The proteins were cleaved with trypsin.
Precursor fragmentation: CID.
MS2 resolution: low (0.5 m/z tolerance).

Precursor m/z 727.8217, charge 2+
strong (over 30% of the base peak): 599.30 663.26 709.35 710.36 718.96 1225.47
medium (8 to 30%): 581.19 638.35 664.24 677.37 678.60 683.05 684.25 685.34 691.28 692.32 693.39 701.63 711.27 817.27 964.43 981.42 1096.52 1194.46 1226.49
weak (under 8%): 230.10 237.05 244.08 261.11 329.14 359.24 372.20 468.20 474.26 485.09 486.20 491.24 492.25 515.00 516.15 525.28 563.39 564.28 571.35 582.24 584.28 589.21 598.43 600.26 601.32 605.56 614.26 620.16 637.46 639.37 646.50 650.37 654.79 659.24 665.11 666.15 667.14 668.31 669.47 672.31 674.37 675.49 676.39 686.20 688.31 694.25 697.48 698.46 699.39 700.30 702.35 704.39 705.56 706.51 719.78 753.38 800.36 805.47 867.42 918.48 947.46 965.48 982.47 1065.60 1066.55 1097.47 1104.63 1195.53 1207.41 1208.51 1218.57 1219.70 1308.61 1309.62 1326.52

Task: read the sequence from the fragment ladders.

The precursor's neutral mass is 1453.629 Da, given m/z 727.8217 and charge 2+.

y ladder, read from the C-terminal end, beginning with water plus a proton (19.018):
y2 261.11: +242.09 = a gap that fits E + L/I, or K/Q + N (order open)
y4 491.24: +230.13 = a gap that fits D + D, or E + T, or M + V (order open)
y5 638.35: +147.11 = F
y6 753.38: +115.03 = D
y7 867.42: +114.04 = N
y8 981.42: +114.00 = N
y9 1096.52: +115.10 = D
y10 1225.47: +128.95 = E
The last y ion falls 229.17 short of MH+, which corresponds to a gap that fits D + N, or K/Q + T (order open)

With a proton (1.007) as the starting point, the b ladder from the N-terminus reads:
b2 230.10: +229.09 = a gap that fits D + N, or K/Q + T (order open)
b3 359.24: +129.14 = E
b? 702.35: +343.11 = an open gap
b? 817.27: +114.92 = D
b? 964.43: +147.16 = F
b? 1194.46: +230.03 = a gap that fits D + D, or E + T, or M + V (order open)
b? 1308.61: +114.15 = N
What remains between the final b ion and the whole peptide (MH+, less water)? 128.02 = K/Q

That gives [gap 229.09]EDNNDF[gap 230.03]N(K/Q); these steps do not settle the rest.

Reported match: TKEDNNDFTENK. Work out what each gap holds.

The gap of 229.09 is TK, calculated 229.143.
The gap of 230.03 is TE, calculated 230.090.
Calculated mass 1453.632 Da; observed 1453.629 Da.

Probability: 0.99
Explained peaks:
ion	m/z
y2 +NK	261.11
y4 +TE	491.24
y5 +F	638.35
y6 +D	753.38
y7 +N	867.42
y8 +N	981.42
y9 +D	1096.52
y10 +E	1225.47
y11 2+ +K	677.37
b2 +TK	230.10
b3 +E	359.24
b6 +DNN	702.35
b7 +D	817.27
b8 +F	964.43
b10 +TE	1194.46
b11 +N	1308.61
y2-NH3	244.08
y3-H2O	372.20
y10-H2O	1207.41
y10-NH3	1208.51
b7-NH3	800.36
b8-NH3	947.46
prec-H2O 2+	718.96
y4 13C	492.25
y5 13C	639.37
b8 13C	965.48
y8 13C	982.47
y9 13C	1097.47
b10 13C	1195.53
y10 13C	1226.49
b11 13C	1309.62